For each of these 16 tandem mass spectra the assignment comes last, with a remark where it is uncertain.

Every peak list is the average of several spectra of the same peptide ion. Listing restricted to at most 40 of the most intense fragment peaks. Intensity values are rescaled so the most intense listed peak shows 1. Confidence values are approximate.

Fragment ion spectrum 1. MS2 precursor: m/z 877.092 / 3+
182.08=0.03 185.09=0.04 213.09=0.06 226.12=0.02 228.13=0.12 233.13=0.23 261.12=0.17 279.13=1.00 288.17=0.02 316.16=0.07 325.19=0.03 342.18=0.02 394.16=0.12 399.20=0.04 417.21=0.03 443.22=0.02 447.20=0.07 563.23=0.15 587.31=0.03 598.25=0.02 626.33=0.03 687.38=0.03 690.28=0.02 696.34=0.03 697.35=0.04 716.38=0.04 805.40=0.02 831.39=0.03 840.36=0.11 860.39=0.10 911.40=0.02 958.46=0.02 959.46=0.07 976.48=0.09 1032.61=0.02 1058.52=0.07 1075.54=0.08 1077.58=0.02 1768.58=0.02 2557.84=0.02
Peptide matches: {"VQNTN(+0.98)GVYVVPAFTGLGAPYWDPY": 0.90}
Annotated peaks: 182.08 (y1), 185.09 (internal DP-CO), 213.09 (internal DP), 226.12 (internal GAP), 228.13 (b2), 261.12 (y2-H2O), 279.13 (y2), 316.16 (internal PAF), 342.18 (b3), 394.16 (y3), 417.21 (internal PAFT), 443.22 (b4), 447.20 (internal PYW), 587.31 (internal PAFTGL), 598.25 (b6-NH3), 696.34 (b7-H2O), 840.36 (y6), 860.39 (b8-NH3), 911.40 (y7), 958.46 (b9-H2O), 959.46 (b9-NH3), 976.48 (b9), 1058.52 (b10-NH3), 1075.54 (b10)

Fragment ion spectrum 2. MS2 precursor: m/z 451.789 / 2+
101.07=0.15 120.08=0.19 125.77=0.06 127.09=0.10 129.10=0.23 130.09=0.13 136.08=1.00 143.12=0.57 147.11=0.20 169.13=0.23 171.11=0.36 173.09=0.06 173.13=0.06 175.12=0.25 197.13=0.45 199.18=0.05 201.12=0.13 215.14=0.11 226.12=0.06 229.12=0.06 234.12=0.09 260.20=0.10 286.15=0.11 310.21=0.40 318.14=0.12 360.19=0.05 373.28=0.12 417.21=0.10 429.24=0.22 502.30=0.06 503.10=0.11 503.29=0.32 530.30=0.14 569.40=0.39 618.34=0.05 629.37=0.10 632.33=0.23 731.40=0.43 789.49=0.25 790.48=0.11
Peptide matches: {"VPYGIIIK": 0.95}
Annotated peaks: 129.10 (y1-H2O), 130.09 (y1-NH3), 136.08 (imm. Y), 147.11 (y1), 169.13 (a2), 197.13 (b2), 260.20 (y2), 318.14 (internal PYG), 360.19 (b3), 373.28 (y3), 417.21 (b4), 502.30 (a5), 530.30 (b5)

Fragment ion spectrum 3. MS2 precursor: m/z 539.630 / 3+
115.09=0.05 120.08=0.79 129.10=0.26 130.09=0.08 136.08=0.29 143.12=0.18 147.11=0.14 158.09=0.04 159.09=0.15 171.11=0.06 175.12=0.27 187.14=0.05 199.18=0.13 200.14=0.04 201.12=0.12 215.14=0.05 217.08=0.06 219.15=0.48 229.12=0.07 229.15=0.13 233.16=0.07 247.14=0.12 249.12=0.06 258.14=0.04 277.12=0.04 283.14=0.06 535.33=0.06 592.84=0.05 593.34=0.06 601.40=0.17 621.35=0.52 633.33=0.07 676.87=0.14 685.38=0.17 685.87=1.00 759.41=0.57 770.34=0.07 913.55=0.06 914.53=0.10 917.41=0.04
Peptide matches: {"VFEGN(+0.98)RPTNSILLR": 0.80, "VFEGNRPTN(+0.98)SILLR": 0.15}
Positional isomers that this scan does not fully resolve.
Annotated peaks under the best match: 120.08 (imm. F), 158.09 (y1-NH3), 175.12 (y1), 201.12 (internal SI), 219.15 (a2), 247.14 (b2), 249.12 (internal FE-CO), 277.12 (internal FE), 535.33 (y9^2), 592.84 (y10^2), 593.34 (y10^2+i), 601.40 (y5), 621.35 (y11^2), 676.87 (y12-H2O^2), 685.87 (y12^2), 759.41 (y13^2), 913.55 (y8)

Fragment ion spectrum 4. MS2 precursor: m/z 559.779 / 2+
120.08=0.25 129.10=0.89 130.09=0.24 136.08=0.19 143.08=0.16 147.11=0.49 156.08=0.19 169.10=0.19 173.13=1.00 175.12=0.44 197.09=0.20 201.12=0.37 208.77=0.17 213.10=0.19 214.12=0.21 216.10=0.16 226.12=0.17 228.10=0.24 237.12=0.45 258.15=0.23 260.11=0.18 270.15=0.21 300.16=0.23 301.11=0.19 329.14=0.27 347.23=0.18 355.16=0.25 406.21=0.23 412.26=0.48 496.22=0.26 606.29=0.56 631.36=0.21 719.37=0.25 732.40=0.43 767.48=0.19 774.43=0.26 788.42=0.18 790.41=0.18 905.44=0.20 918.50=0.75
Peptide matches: {"VNDAIAEMQK": 0.99}
Annotated peaks: 129.10 (y1-H2O), 130.09 (y1-NH3), 147.11 (y1), 197.09 (b2-NH3), 214.12 (b2), 258.15 (y2-NH3), 300.16 (internal DAI), 301.11 (internal NDA), 329.14 (b3), 406.21 (y3), 606.29 (y5), 719.37 (y6), 790.41 (y7), 905.44 (y8)

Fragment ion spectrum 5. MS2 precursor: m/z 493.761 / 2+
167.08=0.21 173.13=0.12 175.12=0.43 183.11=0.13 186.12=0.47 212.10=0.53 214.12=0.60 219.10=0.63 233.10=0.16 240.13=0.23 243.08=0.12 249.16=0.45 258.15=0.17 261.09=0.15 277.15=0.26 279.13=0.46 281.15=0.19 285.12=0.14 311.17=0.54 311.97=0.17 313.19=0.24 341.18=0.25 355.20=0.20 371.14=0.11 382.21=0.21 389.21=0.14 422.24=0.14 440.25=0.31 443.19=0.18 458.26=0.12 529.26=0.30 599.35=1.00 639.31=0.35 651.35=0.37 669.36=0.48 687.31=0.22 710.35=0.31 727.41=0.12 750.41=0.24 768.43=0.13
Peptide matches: {"VGTVTPNVAE": 0.90}
Annotated peaks: 219.10 (y2), 240.13 (b3-H2O), 258.15 (b3), 311.17 (internal PNV), 382.21 (internal PNVA), 440.25 (b5-H2O), 458.26 (b5), 529.26 (y5), 651.35 (b7-H2O), 669.36 (b7), 750.41 (b8-H2O), 768.43 (b8)

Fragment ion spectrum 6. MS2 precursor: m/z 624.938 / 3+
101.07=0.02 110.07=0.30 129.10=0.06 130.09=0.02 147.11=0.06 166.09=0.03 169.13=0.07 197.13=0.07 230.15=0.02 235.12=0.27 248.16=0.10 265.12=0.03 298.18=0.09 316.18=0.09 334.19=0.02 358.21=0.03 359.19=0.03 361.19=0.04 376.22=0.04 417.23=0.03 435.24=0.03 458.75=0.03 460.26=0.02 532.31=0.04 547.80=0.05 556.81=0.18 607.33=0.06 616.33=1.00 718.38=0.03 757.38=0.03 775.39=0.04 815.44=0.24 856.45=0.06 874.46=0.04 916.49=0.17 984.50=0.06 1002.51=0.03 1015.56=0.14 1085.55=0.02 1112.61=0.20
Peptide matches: {"VM(+15.99)GYDTTQEVC(+57.02)GHGFR": 0.60, "something unlisted": 0.40}
Annotated peaks: 101.07 (imm. Q), 110.07 (imm. H)

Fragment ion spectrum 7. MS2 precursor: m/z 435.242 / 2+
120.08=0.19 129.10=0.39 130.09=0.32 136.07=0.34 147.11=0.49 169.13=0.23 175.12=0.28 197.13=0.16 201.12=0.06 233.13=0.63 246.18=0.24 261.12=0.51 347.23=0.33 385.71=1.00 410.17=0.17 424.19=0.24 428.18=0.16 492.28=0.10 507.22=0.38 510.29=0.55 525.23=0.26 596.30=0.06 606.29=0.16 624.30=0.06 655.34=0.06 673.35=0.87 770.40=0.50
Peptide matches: {"VPYYTVK": 0.99}
Annotated peaks: 129.10 (y1-H2O), 130.09 (y1-NH3), 136.07 (imm. Y), 147.11 (y1), 169.13 (a2), 197.13 (b2), 201.12 (internal TV), 233.13 (internal PY-CO), 246.18 (y2), 261.12 (internal PY), 347.23 (y3), 385.71 (y6^2), 410.17 (internal YYT-H2O), 424.19 (internal PYY), 428.18 (internal YYT), 492.28 (y4-H2O), 510.29 (y4), 525.23 (internal PYYT), 596.30 (a5), 606.29 (b5-H2O), 624.30 (b5), 655.34 (y5-H2O), 673.35 (y5), 770.40 (y6)

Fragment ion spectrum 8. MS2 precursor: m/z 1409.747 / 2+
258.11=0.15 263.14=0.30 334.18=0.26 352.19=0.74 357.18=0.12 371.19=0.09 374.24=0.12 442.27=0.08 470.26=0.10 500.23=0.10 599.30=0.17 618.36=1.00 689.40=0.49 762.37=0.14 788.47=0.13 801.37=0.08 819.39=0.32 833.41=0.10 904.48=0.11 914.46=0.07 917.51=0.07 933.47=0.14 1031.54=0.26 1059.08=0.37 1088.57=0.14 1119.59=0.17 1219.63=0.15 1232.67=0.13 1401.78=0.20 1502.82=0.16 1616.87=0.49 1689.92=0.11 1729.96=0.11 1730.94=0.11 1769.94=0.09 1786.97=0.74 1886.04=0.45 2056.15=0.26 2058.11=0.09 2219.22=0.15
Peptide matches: {"VGEALEYGIVGIN(+0.98)TGIISNEVAPFGGIK": 0.70, "VGEALEYGIVGINTGIISN(+0.98)EVAPFGGIK": 0.30}
Positional isomers that this scan does not fully resolve.
Annotated peaks under the best match: 258.11 (internal GEA), 334.18 (internal YGI), 357.18 (b4), 371.19 (internal GEAL), 374.24 (y4), 442.27 (a5), 470.26 (b5), 599.30 (b6), 618.36 (y6), 689.40 (y7), 762.37 (b7), 788.47 (y8), 801.37 (b8-H2O), 819.39 (b8), 914.46 (b9-H2O), 917.51 (y9), 1031.54 (b10), 1088.57 (b11), 1401.78 (y14), 1502.82 (y15), 1730.94 (y17), 1769.94 (b18-H2O)

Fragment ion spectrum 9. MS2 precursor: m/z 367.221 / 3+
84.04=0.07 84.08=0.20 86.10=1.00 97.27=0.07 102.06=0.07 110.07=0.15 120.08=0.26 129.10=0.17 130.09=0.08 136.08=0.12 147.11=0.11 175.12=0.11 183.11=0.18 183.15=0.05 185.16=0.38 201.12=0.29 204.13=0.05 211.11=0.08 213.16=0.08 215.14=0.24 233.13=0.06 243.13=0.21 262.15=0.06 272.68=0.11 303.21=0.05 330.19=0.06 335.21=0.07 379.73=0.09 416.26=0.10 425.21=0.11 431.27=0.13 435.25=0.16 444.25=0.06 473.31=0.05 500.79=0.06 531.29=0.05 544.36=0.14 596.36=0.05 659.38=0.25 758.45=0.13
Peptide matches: {"VLEVDLQRK": 0.99}
Annotated peaks: 84.04 (imm. E-H2O), 84.08 (imm. K-NH3), 86.10 (imm. L/I), 102.06 (imm. E), 129.10 (y1-H2O), 130.09 (y1-NH3), 147.11 (y1), 185.16 (a2), 213.16 (b2), 215.14 (internal LE-CO), 243.13 (internal LE), 272.68 (y4^2), 303.21 (y2), 330.19 (y5^2), 379.73 (y6^2), 431.27 (y3), 435.25 (y7-H2O^2), 444.25 (y7^2), 500.79 (y8^2), 544.36 (y4), 659.38 (y5), 758.45 (y6)

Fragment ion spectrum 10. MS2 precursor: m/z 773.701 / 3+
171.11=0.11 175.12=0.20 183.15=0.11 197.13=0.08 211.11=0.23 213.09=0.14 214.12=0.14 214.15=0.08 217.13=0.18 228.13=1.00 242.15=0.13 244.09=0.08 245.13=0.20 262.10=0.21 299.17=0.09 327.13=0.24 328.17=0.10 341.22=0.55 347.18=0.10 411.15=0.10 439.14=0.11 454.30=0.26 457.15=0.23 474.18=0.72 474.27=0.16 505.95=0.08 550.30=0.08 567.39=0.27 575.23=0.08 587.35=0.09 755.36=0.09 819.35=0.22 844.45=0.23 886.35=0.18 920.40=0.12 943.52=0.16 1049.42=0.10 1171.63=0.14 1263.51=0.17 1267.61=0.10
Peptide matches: {"VQILLSDN(+0.98)EDASLTPFTPDNE": 0.90}
Annotated peaks: 211.11 (b2-NH3), 213.09 (internal PD), 214.15 (internal QI-CO), 217.13 (internal PF-CO), 228.13 (b2), 242.15 (internal QI), 244.09 (y2-H2O), 245.13 (internal PF), 262.10 (y2), 327.13 (internal PDN), 341.22 (b3), 454.30 (b4), 457.15 (y4-NH3), 474.18 (y4), 567.39 (b5), 575.23 (y5), 819.35 (y7), 920.40 (y8)

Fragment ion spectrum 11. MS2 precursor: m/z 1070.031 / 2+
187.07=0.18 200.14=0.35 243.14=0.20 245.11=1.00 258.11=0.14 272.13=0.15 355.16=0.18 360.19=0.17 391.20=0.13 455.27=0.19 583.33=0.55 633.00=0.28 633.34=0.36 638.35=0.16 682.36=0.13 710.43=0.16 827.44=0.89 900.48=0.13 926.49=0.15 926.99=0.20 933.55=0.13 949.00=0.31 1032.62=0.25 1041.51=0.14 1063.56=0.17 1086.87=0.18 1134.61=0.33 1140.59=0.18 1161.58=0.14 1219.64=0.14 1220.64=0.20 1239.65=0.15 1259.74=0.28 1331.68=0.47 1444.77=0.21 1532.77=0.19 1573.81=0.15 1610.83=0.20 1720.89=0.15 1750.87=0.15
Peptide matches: {"VDGFFEIGLRPWDFAAGEL": 0.99}
Annotated peaks: 243.14 (y2-H2O), 258.11 (internal AGE), 272.13 (b3), 1134.61 (b10), 1161.58 (y10), 1331.68 (y12), 1444.77 (y13), 1532.77 (b13), 1573.81 (y14), 1720.89 (y15), 1750.87 (b15)

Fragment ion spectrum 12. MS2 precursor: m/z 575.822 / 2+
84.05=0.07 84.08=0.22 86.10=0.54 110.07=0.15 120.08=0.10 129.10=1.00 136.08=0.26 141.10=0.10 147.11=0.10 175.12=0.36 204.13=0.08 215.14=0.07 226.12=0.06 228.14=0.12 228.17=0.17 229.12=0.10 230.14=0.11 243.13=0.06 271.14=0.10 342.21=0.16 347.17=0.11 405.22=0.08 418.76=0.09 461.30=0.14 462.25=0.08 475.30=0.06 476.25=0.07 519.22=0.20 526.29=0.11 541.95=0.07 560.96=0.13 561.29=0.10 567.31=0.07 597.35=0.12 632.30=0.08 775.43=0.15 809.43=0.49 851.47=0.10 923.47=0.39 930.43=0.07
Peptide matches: {"VKNPDFFKR": 0.99}
Annotated peaks: 84.08 (imm. K-NH3), 120.08 (imm. F), 175.12 (y1), 228.17 (b2), 342.21 (b3), 405.22 (y6^2), 526.29 (y8^2), 567.31 (precursor-NH3^2), 597.35 (y4), 809.43 (y6), 923.47 (y7)

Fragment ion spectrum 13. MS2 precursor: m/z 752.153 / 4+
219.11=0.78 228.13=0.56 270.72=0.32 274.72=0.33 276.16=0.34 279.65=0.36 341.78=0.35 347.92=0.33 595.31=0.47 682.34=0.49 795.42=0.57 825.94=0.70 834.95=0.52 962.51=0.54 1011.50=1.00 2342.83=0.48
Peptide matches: {"VDVRRPSLALTANSSTVNISELSAFTEK": 0.60, "something unlisted": 0.40}
Annotated peaks: 219.11 (internal AF), 228.13 (internal NI), 595.31 (y5), 682.34 (y6), 795.42 (y7), 825.94 (b16-H2O^2), 834.95 (b16^2), 1011.50 (y9)

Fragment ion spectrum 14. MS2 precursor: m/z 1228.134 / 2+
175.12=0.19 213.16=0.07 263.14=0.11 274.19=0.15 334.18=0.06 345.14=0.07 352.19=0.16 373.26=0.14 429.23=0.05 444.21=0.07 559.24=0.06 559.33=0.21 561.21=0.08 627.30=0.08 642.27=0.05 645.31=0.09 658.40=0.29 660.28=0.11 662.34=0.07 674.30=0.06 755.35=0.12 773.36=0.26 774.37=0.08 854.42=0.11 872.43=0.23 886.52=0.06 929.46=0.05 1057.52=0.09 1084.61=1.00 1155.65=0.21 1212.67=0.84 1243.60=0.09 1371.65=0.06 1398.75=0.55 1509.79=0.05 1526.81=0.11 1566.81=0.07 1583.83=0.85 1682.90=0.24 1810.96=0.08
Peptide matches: {"VLTDSEQVGQWGAPTLDVWVVR": 0.99}
Annotated peaks: 175.12 (y1), 213.16 (b2), 274.19 (y2), 345.14 (internal SEQ), 373.26 (y3), 429.23 (b4), 444.21 (internal SEQV), 559.33 (y4), 627.30 (b6-H2O), 645.31 (b6), 658.40 (y5), 755.35 (b7-H2O), 773.36 (b7), 774.37 (b7+i), 854.42 (b8-H2O), 872.43 (b8), 886.52 (y7), 929.46 (b9), 1057.52 (b10), 1084.61 (y9), 1155.65 (y10), 1212.67 (y11), 1243.60 (b11), 1371.65 (b13), 1398.75 (y12), 1509.79 (y13-NH3), 1526.81 (y13), 1566.81 (y14-NH3), 1583.83 (y14), 1810.96 (y16)

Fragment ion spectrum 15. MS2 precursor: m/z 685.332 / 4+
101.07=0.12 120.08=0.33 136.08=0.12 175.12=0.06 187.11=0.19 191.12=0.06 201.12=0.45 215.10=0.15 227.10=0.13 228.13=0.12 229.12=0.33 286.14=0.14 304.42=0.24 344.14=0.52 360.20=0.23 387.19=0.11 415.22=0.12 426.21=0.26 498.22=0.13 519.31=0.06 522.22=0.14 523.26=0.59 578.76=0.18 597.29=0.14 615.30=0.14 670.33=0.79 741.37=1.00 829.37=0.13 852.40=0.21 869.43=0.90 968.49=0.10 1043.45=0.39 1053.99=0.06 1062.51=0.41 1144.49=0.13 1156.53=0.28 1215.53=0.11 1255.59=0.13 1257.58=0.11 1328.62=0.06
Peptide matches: {"VEDVATPEGFDRDPELVQAFYNAR": 0.90}
Annotated peaks: 101.07 (imm. Q), 120.08 (imm. F), 136.08 (imm. Y), 175.12 (y1), 187.11 (internal DV-CO), 201.12 (a2), 215.10 (internal DV), 227.10 (internal PE), 228.13 (internal VQ), 229.12 (b2), 286.14 (internal DVA), 344.14 (b3), 360.20 (y3), 387.19 (internal DVAT), 498.22 (internal RDPE), 523.26 (y4), 597.29 (b6-H2O), 615.30 (b6), 670.33 (y5), 741.37 (y6), 829.37 (b15^2), 852.40 (y7-NH3), 869.43 (y7), 968.49 (y8), 1053.99 (y18-NH3^2), 1062.51 (y18^2), 1255.59 (y22^2)

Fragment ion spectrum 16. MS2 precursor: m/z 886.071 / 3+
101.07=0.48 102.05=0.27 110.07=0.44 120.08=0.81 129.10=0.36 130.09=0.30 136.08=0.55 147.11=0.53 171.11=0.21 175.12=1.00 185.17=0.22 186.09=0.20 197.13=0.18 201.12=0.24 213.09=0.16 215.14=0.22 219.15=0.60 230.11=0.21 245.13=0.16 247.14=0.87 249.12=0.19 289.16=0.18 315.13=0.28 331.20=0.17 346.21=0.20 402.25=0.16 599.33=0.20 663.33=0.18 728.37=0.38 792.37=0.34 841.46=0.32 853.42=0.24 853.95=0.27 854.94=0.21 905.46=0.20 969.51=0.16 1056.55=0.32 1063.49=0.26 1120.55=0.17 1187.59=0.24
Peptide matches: {"VFVQSAN(+0.98)GNEETQMSQIENM(+15.99)INR": 0.75, "VFVQSANGN(+0.98)EETQMSQIENM(+15.99)INR": 0.15}
Positional isomers that this scan does not fully resolve.
Annotated peaks under the best match: 101.07 (imm. Q), 102.05 (imm. E), 120.08 (imm. F), 175.12 (y1), 219.15 (a2), 247.14 (b2), 289.16 (y2), 346.21 (b3), 402.25 (y3), 599.33 (y5-CH4SO), 663.33 (y5), 728.37 (y6-CH4SO), 792.37 (y6), 841.46 (y7-CH4SO), 905.46 (y7), 969.51 (y8-CH4SO), 1056.55 (y9-CH4SO), 1120.55 (y9), 1187.59 (y10-CH4SO)

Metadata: The biological source of the sample is Escherichia coli. Fragmentation method: HCD.